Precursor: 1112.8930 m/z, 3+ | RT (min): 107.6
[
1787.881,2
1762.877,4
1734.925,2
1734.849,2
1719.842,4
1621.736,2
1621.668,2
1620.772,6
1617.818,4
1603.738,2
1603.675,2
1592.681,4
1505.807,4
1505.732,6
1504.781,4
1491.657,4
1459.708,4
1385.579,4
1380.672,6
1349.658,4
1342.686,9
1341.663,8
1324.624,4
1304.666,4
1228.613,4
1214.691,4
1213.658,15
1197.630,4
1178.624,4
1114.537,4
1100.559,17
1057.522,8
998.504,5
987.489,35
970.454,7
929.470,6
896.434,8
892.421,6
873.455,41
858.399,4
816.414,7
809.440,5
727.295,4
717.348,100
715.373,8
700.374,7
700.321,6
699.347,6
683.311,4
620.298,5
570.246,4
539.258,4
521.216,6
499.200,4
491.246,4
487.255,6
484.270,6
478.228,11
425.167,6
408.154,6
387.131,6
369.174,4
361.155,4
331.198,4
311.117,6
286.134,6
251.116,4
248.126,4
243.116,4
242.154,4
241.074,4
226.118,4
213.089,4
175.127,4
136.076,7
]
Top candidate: GSTLQEELQAGNIYIVDYEILNGVPAASSER (0.99)
Elemental formula: C145H230N38O52
Theoretical neutral mass: 3335.6521 Da
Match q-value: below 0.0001
Precursor neutral mass: 3335.657 Da
Peaks accounted for:
  136.076 imm. Y
  478.228 y4
  487.255 b5
  620.298 y6
  699.347 y7-H2O
  700.321 y7-NH3
  717.348 y7
  816.414 y8
  873.455 y9
  970.454 y10-NH3
  987.489 y10
  998.504 y18^2+
  1057.522 b10
  1100.559 y11
  1114.537 b11
  1213.658 y12
  1324.624 b13-NH3
  1341.663 b13
  1342.686 y13
  1505.732 y14
  1603.738 y15-NH3
  1617.818 b15
  1620.772 y15
  1719.842 y16

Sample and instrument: Derived from Cyprinus carpio. The sample: material: skin mucus; treatment: non-exposed control; group: non-exposed control. Enzymatic digestion was performed using trypsin. The mass spectrometer used for acquisition was TripleTOF 5600.